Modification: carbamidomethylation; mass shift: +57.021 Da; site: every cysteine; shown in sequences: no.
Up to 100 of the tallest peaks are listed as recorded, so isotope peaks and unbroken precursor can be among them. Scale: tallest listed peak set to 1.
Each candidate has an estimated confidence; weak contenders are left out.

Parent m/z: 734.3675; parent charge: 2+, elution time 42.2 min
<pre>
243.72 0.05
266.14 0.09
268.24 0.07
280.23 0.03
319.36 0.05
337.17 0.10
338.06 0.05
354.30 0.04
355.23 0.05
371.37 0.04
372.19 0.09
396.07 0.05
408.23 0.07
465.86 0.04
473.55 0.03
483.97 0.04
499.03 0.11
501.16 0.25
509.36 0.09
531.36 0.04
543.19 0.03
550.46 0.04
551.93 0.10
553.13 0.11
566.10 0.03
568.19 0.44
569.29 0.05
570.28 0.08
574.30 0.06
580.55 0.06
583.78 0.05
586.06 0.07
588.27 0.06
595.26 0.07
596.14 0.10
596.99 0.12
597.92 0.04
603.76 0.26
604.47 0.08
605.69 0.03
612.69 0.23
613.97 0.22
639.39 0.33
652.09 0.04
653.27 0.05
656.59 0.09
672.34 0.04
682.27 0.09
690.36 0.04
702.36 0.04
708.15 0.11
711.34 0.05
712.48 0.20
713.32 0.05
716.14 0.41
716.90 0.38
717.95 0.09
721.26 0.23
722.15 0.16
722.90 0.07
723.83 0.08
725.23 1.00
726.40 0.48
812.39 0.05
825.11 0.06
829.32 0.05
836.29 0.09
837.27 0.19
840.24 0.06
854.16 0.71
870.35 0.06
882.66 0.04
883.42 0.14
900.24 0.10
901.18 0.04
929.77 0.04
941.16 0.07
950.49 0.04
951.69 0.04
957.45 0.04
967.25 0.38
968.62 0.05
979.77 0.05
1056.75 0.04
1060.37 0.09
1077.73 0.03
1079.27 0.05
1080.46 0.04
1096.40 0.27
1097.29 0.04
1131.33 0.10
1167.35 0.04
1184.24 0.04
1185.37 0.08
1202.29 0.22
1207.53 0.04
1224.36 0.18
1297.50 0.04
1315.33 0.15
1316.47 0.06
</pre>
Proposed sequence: NEQELQSACAALK[Label:13C(6)]
Conf.: confident
Next best: none
Modifications: a heavy SILAC label on K13
Molecular formula: C53[13C]6H100N18O23S
Calculated mass: 1466.7131 Da
Precursor error: +5.0 ppm
Explained intensity: 56%
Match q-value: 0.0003
Source protein: Golgb1 protein (Golgb1, B2RWW2)
Residues: 395-407
Observed mass: 1466.720 Da
Annotation: 725.23 p-H2O²⁺, 854.16 y8, 568.19 y5, 967.25 y9, 639.39 y6, 1096.40 y10, 603.76 y11-H2O²⁺, 501.16 b4, 612.69 y11²⁺, 1202.29 b11, 613.97 b5, 837.27 y8-NH3, 1224.36 y11, 1315.33 b12, 596.99 b5-NH3, 708.15 y7-H2O, 1131.33 b10, 337.17 y3, 900.24 b8, 596.14 b5-H2O, 372.19 b3, 1060.37 b9, 266.14 y2, 836.29 y8-H2O, 1185.37 b11-NH3, 408.23 y4, 586.06 a5, 1316.47 b12 isotope, 829.32 b7, 569.29 y5 isotope, 1079.27 y10-NH3, 1297.50 b12-H2O, 1184.24 b11-H2O, 1097.29 y10 isotope, 597.92 b5-NH3 isotope, 901.18 b8 isotope, 483.97 b4-NH3

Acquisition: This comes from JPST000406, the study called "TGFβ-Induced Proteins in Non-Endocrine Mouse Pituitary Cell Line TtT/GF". Sample from Mus musculus. The sample: strain: TtT/GF; material: cultured cells; silac mix: vehicle (light) and SB431542 TGFβ receptor I inhibitor (heavy); fraction: fraction 3. Proteins were digested with trypsin. Acquired on LTQ Orbitrap. MS2 resolution: low (0.5 m/z tolerance).